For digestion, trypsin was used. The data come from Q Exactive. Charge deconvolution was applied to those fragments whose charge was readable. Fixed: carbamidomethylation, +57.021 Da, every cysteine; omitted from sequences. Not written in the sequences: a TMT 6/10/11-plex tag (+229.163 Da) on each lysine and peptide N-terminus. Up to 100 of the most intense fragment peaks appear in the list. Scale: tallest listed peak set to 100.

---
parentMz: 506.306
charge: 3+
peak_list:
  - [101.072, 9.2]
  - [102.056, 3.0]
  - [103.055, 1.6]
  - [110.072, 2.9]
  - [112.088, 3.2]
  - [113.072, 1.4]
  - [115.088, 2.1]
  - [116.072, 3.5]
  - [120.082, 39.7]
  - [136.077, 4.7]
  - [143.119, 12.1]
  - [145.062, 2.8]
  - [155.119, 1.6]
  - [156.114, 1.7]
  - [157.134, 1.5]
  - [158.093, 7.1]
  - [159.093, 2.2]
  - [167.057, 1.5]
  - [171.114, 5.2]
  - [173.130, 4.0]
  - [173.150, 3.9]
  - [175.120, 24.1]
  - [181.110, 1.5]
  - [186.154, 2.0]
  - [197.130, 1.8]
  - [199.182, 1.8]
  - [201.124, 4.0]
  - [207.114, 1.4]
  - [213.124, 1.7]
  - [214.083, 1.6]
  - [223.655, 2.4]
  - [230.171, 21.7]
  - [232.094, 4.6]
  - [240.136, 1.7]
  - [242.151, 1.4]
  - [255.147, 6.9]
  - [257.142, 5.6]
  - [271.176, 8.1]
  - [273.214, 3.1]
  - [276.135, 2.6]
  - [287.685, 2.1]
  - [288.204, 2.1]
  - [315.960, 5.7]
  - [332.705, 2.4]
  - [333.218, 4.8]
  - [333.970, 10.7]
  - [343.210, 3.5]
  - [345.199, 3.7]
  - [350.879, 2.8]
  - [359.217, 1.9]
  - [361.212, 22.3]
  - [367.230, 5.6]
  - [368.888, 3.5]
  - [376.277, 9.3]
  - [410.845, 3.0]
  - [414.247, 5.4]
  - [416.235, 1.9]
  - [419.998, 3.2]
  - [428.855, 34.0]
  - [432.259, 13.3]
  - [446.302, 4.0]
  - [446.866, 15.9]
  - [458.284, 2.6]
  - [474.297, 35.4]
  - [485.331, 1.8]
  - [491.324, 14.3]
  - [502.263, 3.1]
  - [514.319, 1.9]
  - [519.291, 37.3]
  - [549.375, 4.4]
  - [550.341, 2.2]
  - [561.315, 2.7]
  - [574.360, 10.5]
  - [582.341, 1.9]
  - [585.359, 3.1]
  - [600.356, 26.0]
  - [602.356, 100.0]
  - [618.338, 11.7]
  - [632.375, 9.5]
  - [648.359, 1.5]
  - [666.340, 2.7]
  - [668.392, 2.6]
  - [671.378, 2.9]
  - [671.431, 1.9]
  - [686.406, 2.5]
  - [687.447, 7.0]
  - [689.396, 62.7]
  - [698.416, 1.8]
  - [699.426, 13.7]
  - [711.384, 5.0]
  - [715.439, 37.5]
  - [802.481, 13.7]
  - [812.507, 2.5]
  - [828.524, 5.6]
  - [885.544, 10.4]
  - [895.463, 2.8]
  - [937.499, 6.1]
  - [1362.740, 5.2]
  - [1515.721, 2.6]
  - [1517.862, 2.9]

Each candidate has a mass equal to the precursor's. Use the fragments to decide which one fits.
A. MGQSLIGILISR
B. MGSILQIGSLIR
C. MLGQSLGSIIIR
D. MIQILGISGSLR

Choice D (MIQILGISGSLR). b and y ion matches: 3 for A, 5 for B, 4 for C and 15 for D.

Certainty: 0.99
Ions assigned:
602.356: b3
689.396: y7
715.439: b4
519.291: y5
474.297: b2
175.120: y1
361.212: b1
230.171: tag ion
802.481: y8
432.259: y4
143.119: internal LG-CO
574.360: a3
885.544: b6
632.375: y6
101.072: immonium Q
271.176: y2-NH3
158.093: y1-NH3
687.447: a4
828.524: b5
414.247: y4-H2O
171.114: internal LG
333.218: a1
232.094: internal SGS
446.302: a2
173.130: internal IS-CO
201.124: internal IS
345.199: y7^2
112.088: immonium R-NH3
502.263: y5-NH3
145.062: internal SG
458.284: y9^2
288.204: y2
698.416: b4-NH3
214.083: internal SGS-H2O
242.151: internal IQ